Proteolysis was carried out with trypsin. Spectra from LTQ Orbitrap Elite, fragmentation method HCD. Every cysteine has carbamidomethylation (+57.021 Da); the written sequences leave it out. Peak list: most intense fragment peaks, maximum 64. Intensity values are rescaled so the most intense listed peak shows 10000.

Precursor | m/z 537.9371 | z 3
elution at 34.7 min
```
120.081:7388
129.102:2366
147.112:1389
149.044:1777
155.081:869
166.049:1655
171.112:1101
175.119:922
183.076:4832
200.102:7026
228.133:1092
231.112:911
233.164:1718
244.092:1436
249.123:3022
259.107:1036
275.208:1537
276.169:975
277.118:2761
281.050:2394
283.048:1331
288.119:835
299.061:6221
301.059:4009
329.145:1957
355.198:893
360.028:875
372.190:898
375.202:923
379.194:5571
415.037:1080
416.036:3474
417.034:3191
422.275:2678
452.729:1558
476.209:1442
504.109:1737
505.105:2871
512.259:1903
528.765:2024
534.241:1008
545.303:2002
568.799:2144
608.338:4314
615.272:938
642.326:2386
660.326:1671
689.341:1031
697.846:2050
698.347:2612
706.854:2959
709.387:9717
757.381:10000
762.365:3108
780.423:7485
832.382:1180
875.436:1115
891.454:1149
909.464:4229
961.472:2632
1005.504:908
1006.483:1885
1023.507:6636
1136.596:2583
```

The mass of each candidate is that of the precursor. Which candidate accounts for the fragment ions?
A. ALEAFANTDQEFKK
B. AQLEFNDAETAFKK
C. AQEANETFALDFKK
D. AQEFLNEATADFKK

Answer: D
Matched b and y ions per candidate: 3 for A, 8 for B, 7 for C and 17 for D.

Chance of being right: 99%
Assignments:
120.081: F immonium
129.102: y1-H2O
147.112: y1
183.076: b2-NH3
200.102: b2
228.133: internal LN
244.092: internal NE
249.123: internal EF-CO
259.107: internal EF-H2O
275.208: y2
276.169: internal FK
277.118: internal EF
288.119: internal TAD
329.145: b3
355.198: y6²⁺
375.202: internal FLN
422.275: y3
476.209: b4
512.259: y9²⁺
568.799: y10²⁺
608.338: y5
697.846: y12-H2O²⁺
698.347: y12-NH3²⁺
706.854: y12²⁺
709.387: y6
762.365: y13-NH3²⁺
780.423: y7
832.382: b7
891.454: y8-H2O
909.464: y8
1005.504: y9-H2O
1006.483: y9-NH3
1023.507: y9
1136.596: y10